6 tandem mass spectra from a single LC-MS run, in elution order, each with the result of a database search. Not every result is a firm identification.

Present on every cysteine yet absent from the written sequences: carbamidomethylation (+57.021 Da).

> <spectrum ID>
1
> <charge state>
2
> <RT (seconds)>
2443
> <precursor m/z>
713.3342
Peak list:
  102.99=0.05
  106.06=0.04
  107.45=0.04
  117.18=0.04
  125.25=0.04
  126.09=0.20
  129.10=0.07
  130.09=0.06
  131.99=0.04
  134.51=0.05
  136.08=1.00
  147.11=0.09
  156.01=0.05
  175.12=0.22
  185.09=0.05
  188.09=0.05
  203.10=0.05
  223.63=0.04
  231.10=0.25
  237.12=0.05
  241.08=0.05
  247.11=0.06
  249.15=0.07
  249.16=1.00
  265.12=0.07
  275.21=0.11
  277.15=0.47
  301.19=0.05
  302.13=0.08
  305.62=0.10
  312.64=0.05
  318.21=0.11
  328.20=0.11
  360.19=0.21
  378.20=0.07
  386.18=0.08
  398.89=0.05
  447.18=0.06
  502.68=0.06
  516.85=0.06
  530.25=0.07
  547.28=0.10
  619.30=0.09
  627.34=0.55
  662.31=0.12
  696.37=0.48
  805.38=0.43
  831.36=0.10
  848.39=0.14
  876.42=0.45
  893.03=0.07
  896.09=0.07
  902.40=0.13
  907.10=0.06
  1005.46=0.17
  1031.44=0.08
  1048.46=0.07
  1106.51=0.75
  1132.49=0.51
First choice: LYTEAWDNDK(carb)K
Assignment confidence: 90%
Mass error: -2.4 ppm; Protein match: Nebulin (Neb, A0A571BF58); Taxon: Mus musculus; Order not fixed by the main ion series: L1-Y2, E4-A5, N8-D9
Peaks accounted for: y1-H2O (129.10), y1-NH3 (130.09), imm Y (136.08), y1 (147.11), internal TE-CO (203.10), internal TE (231.10), internal YT-CO (237.12), internal YT-H2O (247.11), a2 (249.16), internal YT (265.12), b2 (277.15), y2-NH3 (301.19), internal TEA (302.13), y2 (318.21), b3-H2O (360.19), b3 (378.20), y4-NH3 (530.25), y4 (547.28), y5 (662.31), y6-NH3 (831.36), y6 (848.39), y7-NH3 (902.40), y8-NH3 (1031.44), y8 (1048.46), y9-NH3 (1132.49)

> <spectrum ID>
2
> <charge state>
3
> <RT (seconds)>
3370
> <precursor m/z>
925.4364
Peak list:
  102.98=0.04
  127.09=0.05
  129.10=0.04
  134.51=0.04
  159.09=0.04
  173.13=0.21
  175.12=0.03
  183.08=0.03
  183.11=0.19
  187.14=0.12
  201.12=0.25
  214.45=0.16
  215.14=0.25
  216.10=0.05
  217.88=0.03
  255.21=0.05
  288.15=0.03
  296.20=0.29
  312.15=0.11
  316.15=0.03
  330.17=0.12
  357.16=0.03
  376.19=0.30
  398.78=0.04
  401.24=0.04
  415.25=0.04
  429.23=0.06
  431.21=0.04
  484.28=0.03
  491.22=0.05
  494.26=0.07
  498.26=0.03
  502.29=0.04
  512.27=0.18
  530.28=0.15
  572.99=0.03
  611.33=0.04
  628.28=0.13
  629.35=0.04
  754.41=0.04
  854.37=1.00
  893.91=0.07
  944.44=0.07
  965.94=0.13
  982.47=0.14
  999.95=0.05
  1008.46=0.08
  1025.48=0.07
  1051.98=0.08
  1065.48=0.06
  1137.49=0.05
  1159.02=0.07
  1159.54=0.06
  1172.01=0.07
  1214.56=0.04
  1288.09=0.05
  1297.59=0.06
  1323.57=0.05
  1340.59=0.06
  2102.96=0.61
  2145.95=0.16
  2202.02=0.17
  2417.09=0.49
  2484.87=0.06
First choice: VTLTDVSQTSASLMWEK(carb)PEHDGGSR
Assignment confidence: 70%
Peaks accounted for: imm W (159.09), a2 (173.13), y1 (175.12), b2-H2O (183.11), internal TL-CO (187.14), b2 (201.12), internal TL (215.14), internal SQ (216.10), b3-H2O (296.20), internal LTD-H2O (312.15), internal TDV (316.15), internal LTD (330.17), y4 (376.19), b4 (415.25), internal LTDV (429.23), internal LMW (431.21), y5 (491.22), a5 (502.29), b5-H2O (512.27), b5 (530.28), b6-H2O (611.33), y6 (628.28), b6 (629.35), y8 (854.37), y17++ (965.94), y9-NH3 (1008.46), y9 (1025.48), y10-NH3 (1137.49), y21-NH3++ (1172.01), y11-NH3 (1323.57), y11 (1340.59), y19 (2145.95)

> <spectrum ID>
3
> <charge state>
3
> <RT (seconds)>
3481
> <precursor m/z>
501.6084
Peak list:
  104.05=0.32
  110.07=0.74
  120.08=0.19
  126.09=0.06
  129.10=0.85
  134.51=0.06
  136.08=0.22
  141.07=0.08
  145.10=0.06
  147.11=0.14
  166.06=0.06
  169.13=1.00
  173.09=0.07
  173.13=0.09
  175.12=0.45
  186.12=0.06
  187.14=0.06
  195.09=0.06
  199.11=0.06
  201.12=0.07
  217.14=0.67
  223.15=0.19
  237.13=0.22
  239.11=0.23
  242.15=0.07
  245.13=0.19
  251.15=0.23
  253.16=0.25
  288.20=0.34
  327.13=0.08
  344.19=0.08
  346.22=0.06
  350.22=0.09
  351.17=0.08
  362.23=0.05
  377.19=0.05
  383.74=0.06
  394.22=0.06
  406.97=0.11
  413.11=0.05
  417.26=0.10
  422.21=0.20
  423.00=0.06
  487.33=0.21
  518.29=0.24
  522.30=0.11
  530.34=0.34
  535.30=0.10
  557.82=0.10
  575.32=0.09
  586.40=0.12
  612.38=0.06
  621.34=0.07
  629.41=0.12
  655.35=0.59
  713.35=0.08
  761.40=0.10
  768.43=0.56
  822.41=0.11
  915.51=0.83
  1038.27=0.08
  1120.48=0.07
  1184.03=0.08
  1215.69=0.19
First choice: LMTAK(ac)FLHTEIR picked at isotope +1
Assignment confidence: 98%
Protein match: Presequence protease, mitochondrial (Pitrm1, Q8K411); Taxon: Mus musculus; Order not fixed by the main ion series: L1-M2, T3-K5, T9-E10
Peaks accounted for: imm M (104.05), imm H (110.07), imm F (120.08), imm K(ac)-NH3 (126.09), internal TA-CO (145.10), internal TA (173.09), y1 (175.12), a2 (217.14), internal LH-CO (223.15), internal HT (239.11), internal AK(ac) (242.15), b2 (245.13), internal LH (251.15), y2 (288.20), y4 (518.29), y5 (655.35), y6 (768.43), y7 (915.51)

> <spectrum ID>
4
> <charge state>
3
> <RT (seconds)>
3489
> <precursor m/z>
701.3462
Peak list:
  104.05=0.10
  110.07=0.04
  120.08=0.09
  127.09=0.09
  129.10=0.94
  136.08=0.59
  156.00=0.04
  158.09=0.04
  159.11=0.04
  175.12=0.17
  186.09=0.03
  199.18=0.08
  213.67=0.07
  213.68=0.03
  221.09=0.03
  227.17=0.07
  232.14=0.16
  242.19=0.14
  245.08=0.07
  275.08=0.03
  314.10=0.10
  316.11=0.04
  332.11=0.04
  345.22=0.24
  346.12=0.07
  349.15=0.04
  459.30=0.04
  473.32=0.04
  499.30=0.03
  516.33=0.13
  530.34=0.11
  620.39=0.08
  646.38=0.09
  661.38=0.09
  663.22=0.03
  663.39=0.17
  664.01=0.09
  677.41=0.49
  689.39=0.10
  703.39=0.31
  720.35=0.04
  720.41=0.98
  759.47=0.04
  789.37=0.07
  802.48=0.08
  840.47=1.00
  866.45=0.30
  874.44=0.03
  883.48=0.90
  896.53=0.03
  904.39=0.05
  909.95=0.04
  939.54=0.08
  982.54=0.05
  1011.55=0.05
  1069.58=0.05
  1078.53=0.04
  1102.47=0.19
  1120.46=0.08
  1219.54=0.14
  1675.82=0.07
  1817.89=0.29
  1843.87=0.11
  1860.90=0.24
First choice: IKNCAMADESVYGFK(carb)LGR
Assignment confidence: 90%
Mass error: +3.9 ppm; Protein match: Titin (Ttn, A2ASS6); Taxon: Mus musculus; Order not fixed by the main ion series: I1-K2, N3-A7
Peaks accounted for: imm M (104.05), imm F (120.08), imm Y (136.08), y1-NH3 (158.09), y1 (175.12), internal YG (221.09), y2 (232.14), b2 (242.19), internal DE (245.08), internal NC (275.08), internal DES-H2O (314.10), internal ADE (316.11), internal DES (332.11), y3 (345.22), internal NCA (346.12), y4-NH3 (499.30), y4 (516.33), y5 (663.39), y6-NH3 (703.39), y6 (720.41), b7 (789.37), y7-NH3 (866.45), y7 (883.48), b8 (904.39), y8 (982.54), y9 (1069.58), b10-H2O (1102.47), b10 (1120.46), b11 (1219.54)

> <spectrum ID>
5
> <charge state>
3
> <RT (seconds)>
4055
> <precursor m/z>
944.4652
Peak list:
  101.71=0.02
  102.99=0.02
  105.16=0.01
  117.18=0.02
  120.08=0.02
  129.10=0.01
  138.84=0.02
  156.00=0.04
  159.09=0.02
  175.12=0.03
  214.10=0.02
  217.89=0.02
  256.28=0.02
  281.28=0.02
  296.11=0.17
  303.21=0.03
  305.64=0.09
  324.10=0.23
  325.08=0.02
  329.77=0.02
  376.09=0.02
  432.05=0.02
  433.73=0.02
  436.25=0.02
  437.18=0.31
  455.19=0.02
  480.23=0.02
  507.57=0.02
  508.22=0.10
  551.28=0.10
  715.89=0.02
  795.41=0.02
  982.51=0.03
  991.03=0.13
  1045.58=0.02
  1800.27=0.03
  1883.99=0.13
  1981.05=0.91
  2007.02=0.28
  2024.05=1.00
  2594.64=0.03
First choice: CYLAWNPPLQDGGASISHYIIEK(ac)R picked at isotope +1
Assignment confidence: 25%
Not ruled out: CYLAWNPPLQ(deam)DGGASISHYIIEK(ac)R, 20%; CYLAWN(deam)PPLQDGGASISHYIIEK(ac)R, 15%
The 1 Da shift has two readings: isotope or deamidation.
Peaks accounted for under the best match: imm W (159.09), y1 (175.12), a2 (296.11), b2 (324.10), internal PPLQ (436.25), b3 (437.18), a4 (480.23), b4 (508.22), internal PPLQD (551.28)

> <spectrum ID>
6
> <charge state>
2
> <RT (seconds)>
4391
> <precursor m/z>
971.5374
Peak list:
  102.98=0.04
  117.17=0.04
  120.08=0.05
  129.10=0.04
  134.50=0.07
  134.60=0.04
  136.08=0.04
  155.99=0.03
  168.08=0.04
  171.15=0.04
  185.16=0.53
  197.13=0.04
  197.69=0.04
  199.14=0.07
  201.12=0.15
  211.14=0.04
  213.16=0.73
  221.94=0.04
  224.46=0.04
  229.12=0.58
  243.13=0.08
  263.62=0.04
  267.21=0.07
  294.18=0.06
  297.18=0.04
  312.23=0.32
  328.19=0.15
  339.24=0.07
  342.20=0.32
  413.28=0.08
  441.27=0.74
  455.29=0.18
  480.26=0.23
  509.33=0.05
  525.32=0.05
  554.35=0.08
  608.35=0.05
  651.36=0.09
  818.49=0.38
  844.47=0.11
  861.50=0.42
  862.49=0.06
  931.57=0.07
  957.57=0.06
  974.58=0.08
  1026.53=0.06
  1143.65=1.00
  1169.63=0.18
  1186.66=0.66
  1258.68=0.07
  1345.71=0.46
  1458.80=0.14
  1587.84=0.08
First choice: LVVEISDPDLPLK(carb)WFK
Assignment confidence: 75%
Peaks accounted for: imm F (120.08), y1-H2O (129.10), internal VV-CO (171.15), a2 (185.16), internal VV (199.14), internal IS (201.12), internal LP (211.14), b2 (213.16), internal VE (229.12), internal EI (243.13), y2 (294.18), b3 (312.23), internal VVE (328.19), internal VEI (342.20), a4 (413.28), b4 (441.27), y3 (480.26), b5 (554.35), y4 (651.36), y6-NH3 (844.47), y6 (861.50), y7 (974.58), y9-NH3 (1169.63), y9 (1186.66)

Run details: The analysed material came from Mus musculus. Experimental condition: genotype: PABPN1 knockdown (shRNA); extract: acetyl-lysine peptide enrichment. Digestion was done with trypsin. Instrument used: Q Exactive.